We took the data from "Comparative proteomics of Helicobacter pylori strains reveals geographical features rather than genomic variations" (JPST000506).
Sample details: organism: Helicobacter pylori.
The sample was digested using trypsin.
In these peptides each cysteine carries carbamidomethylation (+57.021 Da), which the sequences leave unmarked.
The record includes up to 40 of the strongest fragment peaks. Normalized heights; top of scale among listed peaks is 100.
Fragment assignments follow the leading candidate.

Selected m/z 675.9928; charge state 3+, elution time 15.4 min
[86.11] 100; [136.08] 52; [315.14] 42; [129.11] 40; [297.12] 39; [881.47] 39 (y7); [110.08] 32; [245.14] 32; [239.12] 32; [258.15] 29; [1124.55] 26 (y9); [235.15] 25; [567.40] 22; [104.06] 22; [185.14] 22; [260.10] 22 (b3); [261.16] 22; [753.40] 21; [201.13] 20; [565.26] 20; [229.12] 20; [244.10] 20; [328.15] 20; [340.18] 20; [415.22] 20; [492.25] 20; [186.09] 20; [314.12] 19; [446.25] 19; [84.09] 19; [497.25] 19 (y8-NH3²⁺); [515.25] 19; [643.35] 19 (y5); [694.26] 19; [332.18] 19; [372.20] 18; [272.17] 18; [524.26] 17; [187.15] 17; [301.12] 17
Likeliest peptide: SDGMLAVVENETHTFFTK
Confidence: 60%